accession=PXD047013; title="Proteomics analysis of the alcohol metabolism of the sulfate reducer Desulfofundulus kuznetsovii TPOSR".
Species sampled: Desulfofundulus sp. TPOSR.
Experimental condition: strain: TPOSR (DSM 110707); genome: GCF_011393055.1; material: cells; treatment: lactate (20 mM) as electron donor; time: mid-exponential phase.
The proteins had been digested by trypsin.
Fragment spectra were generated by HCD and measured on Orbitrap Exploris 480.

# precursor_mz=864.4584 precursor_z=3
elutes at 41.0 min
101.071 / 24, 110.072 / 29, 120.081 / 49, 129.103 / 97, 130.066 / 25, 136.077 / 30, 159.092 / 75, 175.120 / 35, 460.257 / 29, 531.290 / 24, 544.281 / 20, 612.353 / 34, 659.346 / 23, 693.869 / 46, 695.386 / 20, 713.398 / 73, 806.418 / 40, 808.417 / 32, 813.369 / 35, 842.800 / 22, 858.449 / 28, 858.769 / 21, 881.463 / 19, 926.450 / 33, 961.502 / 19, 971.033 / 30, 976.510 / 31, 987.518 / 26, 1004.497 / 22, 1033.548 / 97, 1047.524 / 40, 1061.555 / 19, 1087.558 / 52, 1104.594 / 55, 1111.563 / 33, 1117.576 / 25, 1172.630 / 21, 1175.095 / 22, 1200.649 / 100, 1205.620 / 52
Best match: DRVQITPGYGLWTAGIGFQAGVER
Certainty: near certain
Calculated monoisotopic mass: 2590.3292 Da
Mass error: +9.3 ppm
Share of listed intensity explained: 66%
Cleavages seen: 13 of 23
Observed mass: 2590.353 Da
Marked peaks:
1200.649	b11
1033.548	y10
159.092	immonium W
713.398	b6
1104.594	y11
1205.620	y12
1087.558	b10
120.081	immonium F
693.869	b12++
806.418	y7
175.120	y1
612.353	b5
808.417	b15++
976.510	y9
136.077	immonium Y
460.257	y4
858.449	precursor-H2O+++
531.290	y5
101.071	immonium Q
659.346	y6
858.769	precursor-NH3+++
544.281	b10++
695.386	b6-H2O